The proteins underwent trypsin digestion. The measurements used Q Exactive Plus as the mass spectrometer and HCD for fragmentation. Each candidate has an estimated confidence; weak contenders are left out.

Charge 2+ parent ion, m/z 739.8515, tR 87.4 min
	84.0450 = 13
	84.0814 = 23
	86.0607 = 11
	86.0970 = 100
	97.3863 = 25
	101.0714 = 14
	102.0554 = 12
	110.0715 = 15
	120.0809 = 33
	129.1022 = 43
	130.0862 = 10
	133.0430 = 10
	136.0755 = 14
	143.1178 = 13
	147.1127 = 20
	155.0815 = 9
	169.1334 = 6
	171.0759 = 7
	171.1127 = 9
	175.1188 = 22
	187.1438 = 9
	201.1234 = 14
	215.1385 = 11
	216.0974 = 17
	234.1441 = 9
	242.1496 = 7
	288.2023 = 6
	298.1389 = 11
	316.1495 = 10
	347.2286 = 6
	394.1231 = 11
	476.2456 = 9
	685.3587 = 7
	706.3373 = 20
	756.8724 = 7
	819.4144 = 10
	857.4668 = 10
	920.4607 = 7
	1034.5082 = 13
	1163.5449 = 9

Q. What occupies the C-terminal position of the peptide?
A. Arginine, i.e. R.

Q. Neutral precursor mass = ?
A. The expression (m/z − 1.00728) × 2 evaluates to 1477.688 Da.

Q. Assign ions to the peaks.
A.
mz,ion
86.0970,immonium L/I
175.1188,y1
706.3373,y6
84.0450,immonium E-H2O
1034.5082,y9
102.0554,immonium E
298.1389,b3-H2O
316.1495,b3
819.4144,y7
1163.5449,y10
476.2456,y4
920.4607,y8

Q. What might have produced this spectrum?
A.
* DSLENTLTETEAR, probability 99%

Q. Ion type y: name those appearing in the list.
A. y1, y4, y6, y7, y8, y9 and y10.

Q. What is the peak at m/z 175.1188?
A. m/z 175.1188 is due to y1, that is, the last residue (R), charge 1+.